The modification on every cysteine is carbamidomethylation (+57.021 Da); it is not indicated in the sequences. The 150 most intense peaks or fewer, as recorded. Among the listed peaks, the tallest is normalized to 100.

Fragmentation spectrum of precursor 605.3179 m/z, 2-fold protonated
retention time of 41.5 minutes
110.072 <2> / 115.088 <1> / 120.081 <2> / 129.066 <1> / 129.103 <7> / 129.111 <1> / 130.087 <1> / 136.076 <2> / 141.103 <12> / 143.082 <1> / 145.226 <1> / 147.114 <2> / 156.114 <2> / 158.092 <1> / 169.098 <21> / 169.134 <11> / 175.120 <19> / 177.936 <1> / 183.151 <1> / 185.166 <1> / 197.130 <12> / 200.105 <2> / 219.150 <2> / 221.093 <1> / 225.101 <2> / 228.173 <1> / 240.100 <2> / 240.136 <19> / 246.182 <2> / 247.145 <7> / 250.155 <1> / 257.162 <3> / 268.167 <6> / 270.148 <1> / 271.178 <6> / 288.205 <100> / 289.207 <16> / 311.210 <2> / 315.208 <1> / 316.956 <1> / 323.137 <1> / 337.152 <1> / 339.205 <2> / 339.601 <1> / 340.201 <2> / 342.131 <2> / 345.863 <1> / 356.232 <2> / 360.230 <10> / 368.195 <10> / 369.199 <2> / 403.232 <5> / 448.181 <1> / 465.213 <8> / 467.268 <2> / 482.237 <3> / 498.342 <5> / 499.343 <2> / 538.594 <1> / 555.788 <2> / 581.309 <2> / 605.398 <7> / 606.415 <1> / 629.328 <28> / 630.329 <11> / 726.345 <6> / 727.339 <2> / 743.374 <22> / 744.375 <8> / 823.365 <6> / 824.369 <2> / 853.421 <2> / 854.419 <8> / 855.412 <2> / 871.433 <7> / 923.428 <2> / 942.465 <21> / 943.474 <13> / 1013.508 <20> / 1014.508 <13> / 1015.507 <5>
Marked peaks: 175.120 y1; 288.205 y2; 403.232 y3; 629.328 y5; 743.374 y6; 871.433 y7; 942.465 y8; 1013.508 y9; 555.788 y10++; 197.130 b2; 268.167 b3; 339.205 b4; 467.268 b5; 581.309 b6; 158.092 y1-NH3; 271.178 y2-NH3; 726.345 y6-NH3; 853.421 y7-H2O; 250.155 b3-H2O; 169.134 a2; 311.210 a4; 115.088 AA-CO internal; 141.103 PA-CO internal; 143.082 AA internal; 169.098 PA internal; 200.105 AQ internal; 240.136 PAA internal; 342.131 PED internal; 368.195 PAAQ internal; 482.237 PAAQN internal; 289.207 y2 iso1; 369.199 PAAQ internal iso1; 630.329 y5 iso1; 744.375 y6 iso1; 943.474 y8 iso1; 1014.508 y9 iso1; 1015.507 y9 iso2
Ranked matches:
* VPAAQNPEDLR	99%
Formula: C51H84N16O18 | Calculated mass: 1208.6149 Da | Mass error: +5.2 ppm | Cleavages seen: 9 of 10 | Species: Homo sapiens | Neutral mass: 1208.621 Da

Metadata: Sample organism: Homo sapiens. Fragmentation used: HCD.